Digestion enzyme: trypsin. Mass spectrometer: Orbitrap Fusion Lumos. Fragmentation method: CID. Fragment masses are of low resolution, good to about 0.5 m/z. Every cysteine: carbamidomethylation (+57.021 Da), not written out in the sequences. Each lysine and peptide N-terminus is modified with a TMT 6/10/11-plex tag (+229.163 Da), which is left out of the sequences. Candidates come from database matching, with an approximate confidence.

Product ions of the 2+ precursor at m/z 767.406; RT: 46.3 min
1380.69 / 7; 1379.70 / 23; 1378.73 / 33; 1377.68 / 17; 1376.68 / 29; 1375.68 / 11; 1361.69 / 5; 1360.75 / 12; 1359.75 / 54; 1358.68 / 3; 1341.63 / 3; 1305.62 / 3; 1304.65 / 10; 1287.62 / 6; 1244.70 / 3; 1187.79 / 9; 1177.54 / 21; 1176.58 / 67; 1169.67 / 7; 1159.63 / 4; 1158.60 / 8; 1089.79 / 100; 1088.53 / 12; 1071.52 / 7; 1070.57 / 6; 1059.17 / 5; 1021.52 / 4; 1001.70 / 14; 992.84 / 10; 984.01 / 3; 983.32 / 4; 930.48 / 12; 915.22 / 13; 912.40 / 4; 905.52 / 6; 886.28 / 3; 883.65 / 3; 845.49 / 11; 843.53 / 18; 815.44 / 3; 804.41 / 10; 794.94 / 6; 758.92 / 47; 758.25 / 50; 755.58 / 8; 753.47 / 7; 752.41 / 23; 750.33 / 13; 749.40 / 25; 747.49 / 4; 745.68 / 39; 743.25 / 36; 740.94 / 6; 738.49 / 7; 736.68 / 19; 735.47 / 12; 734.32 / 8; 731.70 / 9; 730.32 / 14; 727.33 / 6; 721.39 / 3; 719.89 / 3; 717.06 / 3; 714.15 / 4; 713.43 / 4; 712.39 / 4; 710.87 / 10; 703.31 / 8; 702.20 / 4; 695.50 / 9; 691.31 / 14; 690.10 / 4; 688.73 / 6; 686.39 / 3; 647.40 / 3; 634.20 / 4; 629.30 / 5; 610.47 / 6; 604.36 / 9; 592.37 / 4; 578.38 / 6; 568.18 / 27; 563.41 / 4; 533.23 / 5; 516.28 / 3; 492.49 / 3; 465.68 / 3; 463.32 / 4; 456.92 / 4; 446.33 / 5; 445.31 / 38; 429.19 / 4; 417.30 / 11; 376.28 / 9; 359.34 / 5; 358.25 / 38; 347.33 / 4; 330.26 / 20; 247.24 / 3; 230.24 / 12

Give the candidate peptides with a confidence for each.
  QSPSTLSASVGDR - very high, 99%

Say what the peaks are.
- 330.26: a1+
- 347.33: y3+
- 358.25: b1+
- 359.34: b1+ isotope
- 417.30: a2+
- 429.19: y4-NH3+
- 445.31: b2+
- 516.28: y5-NH3+
- 533.23: y5+
- 604.36: y6+
- 629.30: b4+
- 691.31: y7+
- 712.39: b5-H2O+
- 730.32: b5+
- 758.25: precursor-H2O++
- 804.41: y8+
- 843.53: b6+
- 905.52: y9+
- 912.40: b7-H2O+
- 930.48: b7+
- 1001.70: b8+
- 1070.57: b9-H2O+
- 1088.53: b9+
- 1089.79: y11+
- 1158.60: y12-H2O+
- 1169.67: b10-H2O+
- 1176.58: y12+
- 1177.54: y12+ isotope
- 1187.79: b10+
- 1244.70: b11+
- 1341.63: b12-H2O+
- 1359.75: b12+
- 1360.75: b12+ isotope